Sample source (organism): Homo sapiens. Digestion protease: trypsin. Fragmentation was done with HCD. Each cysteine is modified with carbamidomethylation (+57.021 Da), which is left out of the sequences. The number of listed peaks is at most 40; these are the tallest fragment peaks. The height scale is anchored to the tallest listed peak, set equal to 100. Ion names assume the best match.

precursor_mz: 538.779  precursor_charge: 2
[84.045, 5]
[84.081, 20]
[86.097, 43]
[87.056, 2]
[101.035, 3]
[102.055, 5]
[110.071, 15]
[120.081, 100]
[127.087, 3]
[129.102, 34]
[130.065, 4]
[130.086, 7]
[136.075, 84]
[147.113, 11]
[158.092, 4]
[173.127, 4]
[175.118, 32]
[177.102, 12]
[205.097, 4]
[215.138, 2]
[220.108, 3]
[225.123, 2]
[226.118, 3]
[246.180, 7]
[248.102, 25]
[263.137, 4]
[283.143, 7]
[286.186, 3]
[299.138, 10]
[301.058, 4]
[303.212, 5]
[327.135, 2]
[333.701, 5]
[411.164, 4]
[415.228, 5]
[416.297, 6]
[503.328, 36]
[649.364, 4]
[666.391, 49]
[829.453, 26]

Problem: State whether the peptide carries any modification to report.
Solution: Yes: carbamylation on the N-terminus.

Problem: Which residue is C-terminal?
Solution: Arginine, written R.

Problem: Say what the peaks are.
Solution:
175.118	y1 +R
303.212	y2 +K
416.297	y3 +L
503.328	y4 +S
666.391	y5 +Y
333.701	y5^2
829.453	y6 +Y
415.228	y6^2
101.035	b1 +(carb)-G
248.102	b2 +F
411.164	b3 +Y
158.092	y1-NH3
286.186	y2-NH3
649.364	y5-NH3
220.108	a2
299.138	int(YY-CO)
327.135	int(YY)
84.081	immonium K-NH3
86.097	immonium L/I
120.081	immonium F
136.075	immonium Y

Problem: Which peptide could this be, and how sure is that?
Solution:
1. (carb)-GFYYSLKR (prob. 0.99)

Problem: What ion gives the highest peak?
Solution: m/z 120.081: immonium F, the immonium ion of phenylalanine.

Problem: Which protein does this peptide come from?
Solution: Microfibril-associated glycoprotein 4 (MFAP4, P55083), residues 240 to 247.

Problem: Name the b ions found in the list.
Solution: b1, b2 and b3.